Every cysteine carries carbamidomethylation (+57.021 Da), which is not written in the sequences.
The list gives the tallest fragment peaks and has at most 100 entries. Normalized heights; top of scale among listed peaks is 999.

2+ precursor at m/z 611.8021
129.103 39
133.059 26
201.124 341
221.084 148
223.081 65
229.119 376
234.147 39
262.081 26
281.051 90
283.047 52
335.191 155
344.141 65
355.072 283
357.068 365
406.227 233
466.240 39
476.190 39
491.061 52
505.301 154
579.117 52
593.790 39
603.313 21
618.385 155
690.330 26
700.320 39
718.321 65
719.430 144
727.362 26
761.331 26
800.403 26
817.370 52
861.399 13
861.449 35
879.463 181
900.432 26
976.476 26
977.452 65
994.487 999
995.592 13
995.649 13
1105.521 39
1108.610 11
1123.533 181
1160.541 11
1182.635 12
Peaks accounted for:
234.15  y2
335.19  y3
406.23  y4
505.30  y5
618.39  y6
719.43  y7
879.46  y8
994.49  y9
1123.53  y10
229.12  b2
344.14  b3
718.32  b6
817.37  b7
129.10  y1-H2O
861.45  y8-H2O
976.48  y9-H2O
977.45  y9-NH3
1105.52  y10-H2O
201.12  a2
Top hit: VEDCTLVATSK
Match confidence: secure
Modifications: only the fixed ones
Calculated monoisotopic mass: 1221.5911 Da
Precursor error: -1.2 ppm
Observed mass: 1221.590 Da
Residues the ladder does not order: S10-K11

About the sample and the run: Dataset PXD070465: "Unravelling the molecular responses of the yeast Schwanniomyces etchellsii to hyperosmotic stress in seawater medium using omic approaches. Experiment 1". Sample details: organism: Schwanniomyces etchellsii; strain: CECT 11406; material: yeast cells. Proteolysis: trypsin. The instrument was TripleTOF 6600+.